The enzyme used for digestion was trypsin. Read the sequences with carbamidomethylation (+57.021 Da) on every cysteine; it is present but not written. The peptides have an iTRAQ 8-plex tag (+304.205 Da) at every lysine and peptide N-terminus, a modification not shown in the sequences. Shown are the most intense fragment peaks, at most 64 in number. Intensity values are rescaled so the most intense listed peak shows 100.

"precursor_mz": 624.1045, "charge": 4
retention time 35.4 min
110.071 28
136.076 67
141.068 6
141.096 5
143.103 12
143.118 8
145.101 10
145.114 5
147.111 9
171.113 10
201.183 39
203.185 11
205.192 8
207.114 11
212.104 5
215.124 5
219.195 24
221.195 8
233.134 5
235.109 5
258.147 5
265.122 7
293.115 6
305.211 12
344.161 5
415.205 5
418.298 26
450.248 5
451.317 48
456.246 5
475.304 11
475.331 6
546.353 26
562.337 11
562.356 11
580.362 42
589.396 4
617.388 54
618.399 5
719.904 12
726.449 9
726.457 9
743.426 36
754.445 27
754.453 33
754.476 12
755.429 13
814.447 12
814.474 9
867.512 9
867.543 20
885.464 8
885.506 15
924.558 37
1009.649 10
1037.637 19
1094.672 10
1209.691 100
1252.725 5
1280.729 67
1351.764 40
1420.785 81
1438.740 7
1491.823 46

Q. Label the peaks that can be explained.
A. {"y1 +K": 451.32, "y2 +E": 580.36, "y3 +Y": 743.43, "y4 +A": 814.47, "y5 +A": 885.51, "b1 +L": 418.30, "b3 +GA": 546.35, "b4 +A": 617.39, "b5 +H": 754.45, "b6 +L": 867.54, "b7 +G": 924.56, "b8 +L": 1037.64, "b9 +G": 1094.67, "b10 +D": 1209.69, "b11 +A": 1280.73, "b12 +A": 1351.76, "b13++ +S": 719.90, "b14++ +A": 755.43, "y2-H2O": 562.36, "y12-H2O": 1438.74, "b13-H2O": 1420.79, "b14-H2O": 1491.82, "a4": 589.40, "a5": 726.46, "a8": 1009.65, "int(LG-CO)": 143.12, "int(LG)": 171.11, "int(AY-CO)": 207.11, "int(AY)": 235.11, "int(SAV)": 258.15, "int(YE)": 293.12, "H immonium": 110.07, "Y immonium": 136.08, "whole tag": 305.21}

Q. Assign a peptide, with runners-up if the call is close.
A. LGAAHLGLGDAASAVAAYEK - 99%

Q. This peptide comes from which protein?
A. STI1 domain-containing protein (OsJ_07704, B9F1C2), residues 76 to 95 (not unique: other genes encoding it, 1).

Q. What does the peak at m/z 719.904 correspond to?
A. That's b13++ at m/z 719.904, in other words the first 13 residues (LGAAHLGLGDAAS), charge 2+.

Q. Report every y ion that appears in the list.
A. y1, y2, y3, y4 and y5.

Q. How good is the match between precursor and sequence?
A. The mass error is +1.6 ppm, as the calculated m/z is 624.1035.